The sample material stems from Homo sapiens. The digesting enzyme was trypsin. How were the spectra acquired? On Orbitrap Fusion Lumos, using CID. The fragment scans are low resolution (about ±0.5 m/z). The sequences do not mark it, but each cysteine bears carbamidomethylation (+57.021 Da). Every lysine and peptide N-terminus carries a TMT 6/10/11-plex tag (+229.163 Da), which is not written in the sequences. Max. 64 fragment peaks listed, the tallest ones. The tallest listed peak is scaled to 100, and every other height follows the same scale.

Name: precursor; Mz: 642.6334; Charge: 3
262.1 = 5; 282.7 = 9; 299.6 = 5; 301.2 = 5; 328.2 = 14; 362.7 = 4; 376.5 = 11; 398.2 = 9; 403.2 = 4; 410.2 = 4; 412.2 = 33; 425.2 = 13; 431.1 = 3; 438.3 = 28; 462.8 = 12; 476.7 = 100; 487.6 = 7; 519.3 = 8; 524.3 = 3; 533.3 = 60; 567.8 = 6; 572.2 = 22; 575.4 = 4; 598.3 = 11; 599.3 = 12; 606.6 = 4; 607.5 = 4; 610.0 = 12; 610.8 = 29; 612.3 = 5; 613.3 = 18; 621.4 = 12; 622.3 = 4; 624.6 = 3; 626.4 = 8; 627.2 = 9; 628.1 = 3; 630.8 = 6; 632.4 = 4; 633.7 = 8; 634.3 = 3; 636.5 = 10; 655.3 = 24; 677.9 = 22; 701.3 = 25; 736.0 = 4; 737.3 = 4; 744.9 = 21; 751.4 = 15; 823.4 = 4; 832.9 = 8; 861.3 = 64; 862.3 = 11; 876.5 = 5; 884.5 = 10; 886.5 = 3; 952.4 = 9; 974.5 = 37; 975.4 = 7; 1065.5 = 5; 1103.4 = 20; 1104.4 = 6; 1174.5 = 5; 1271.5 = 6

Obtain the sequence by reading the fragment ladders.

The 3+ precursor ion, m/z 642.6334, has neutral mass 1924.878 Da.

y fragments, read from the C-terminus, starting with one water and one proton (19.018):
y2 262.1: +243.1 = a gap that fits D + Q, or E + N, or G + W, or R + S (order open)
y3 425.2: +163.1 = Y
y4 572.2: +147.0 = F
y5 701.3: +129.1 = E
y6 861.3: +160.0 = C(+57.02)
y7 974.5: +113.2 = L/I
y8 1103.4: +128.9 = E
y9 1174.5: +71.1 = A
y10 1271.5: +97.0 = P
Intact peptide (MH+) less the final y ion: 654.4 = an unread stretch

Take a proton (1.007) as the start and read the b series from the N-terminus:
b1 301.2: +300.2 = A with the terminal +229.16
b2 438.3: +137.1 = H
b3 598.3: +160.0 = C(+57.02)
b4 655.3: +57.0 = G
b6 823.4: +168.1 = a gap that fits A + P (order open)
b7 952.4: +129.0 = E
b8 1065.5: +113.1 = L/I

Reading, N- to C-terminus: AHCGPAELCEFY<243.1> (unresolved stretches are given as masses). Each L may be isoleucine.

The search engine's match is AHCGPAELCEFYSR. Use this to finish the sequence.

243.1 Da is SR, whose residues add up to 243.133.
Total: 1924.876 Da calculated, 1924.878 Da from the precursor.

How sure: high
Fragment annotation: 262.1: y2, 299.6: b3²⁺, 301.2: b1, 328.2: b4²⁺, 410.2: a2, 412.2: b6²⁺, 425.2: y3, 431.1: y6²⁺, 438.3: b2, 476.7: b7²⁺, 524.3: b8-H2O²⁺, 533.3: b8²⁺, 572.2: y4, 598.3: b3, 613.3: b9²⁺, 627.2: y10-H2O²⁺ or a4, 636.5: y10²⁺, 655.3: b4, 677.9: b10²⁺, 701.3: y5, 744.9: y12²⁺, 751.4: b11²⁺, 823.4: b6, 832.9: b12²⁺, 861.3: y6, 862.3: y6+i, 876.5: b13²⁺, 952.4: b7, 974.5: y7, 975.4: y7+i, 1065.5: b8, 1103.4: y8, 1104.4: y8+i, 1174.5: y9, 1271.5: y10